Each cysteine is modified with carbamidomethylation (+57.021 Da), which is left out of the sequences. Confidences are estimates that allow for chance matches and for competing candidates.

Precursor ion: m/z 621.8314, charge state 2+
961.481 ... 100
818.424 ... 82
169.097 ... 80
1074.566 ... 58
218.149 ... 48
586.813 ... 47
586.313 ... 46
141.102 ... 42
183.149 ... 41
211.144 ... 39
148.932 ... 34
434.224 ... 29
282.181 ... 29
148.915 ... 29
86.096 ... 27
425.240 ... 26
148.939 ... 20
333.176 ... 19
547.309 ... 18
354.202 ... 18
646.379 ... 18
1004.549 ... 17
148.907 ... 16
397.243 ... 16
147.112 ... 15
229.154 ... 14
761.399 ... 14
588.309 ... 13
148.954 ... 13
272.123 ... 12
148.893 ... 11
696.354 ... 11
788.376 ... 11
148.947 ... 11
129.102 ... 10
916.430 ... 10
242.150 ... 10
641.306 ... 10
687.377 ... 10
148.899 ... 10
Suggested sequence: APLE[Methyl]GDVITDAK - very likely, 90%
PTMs: methylation on E4
Calculated mass: 1241.6503 Da
Mass error: -1.7 ppm
Intensity explained: 78%
Bond coverage: 11 of 11
Measured neutral mass: 1241.648 Da
Stretches of unproven order: none
Peaks accounted for:
86.096  imm(L/I)
129.102  y1-H2O
141.102  a2
147.112  y1
169.097  b2
183.149  internal PL-CO
211.144  internal PL
218.149  y2
272.123  internal GDV
282.181  b3
333.176  y3
354.202  internal PLE[Methyl]
397.243  a4
425.240  b4
434.224  y4
547.309  y5
586.313  y11^2+
586.813  y11^2+ 13C
646.379  y6
696.354  b7
761.399  y7
818.424  y8
961.481  y9
1074.566  y10

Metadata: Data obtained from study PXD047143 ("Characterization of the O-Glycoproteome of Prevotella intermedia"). The sample was prepared from Prevotella intermedia ATCC 25611 = DSM 20706. Sample details: strain: ATCC 25611. Enzyme used for proteolysis: trypsin. Spectra were acquired on Orbitrap Fusion Lumos.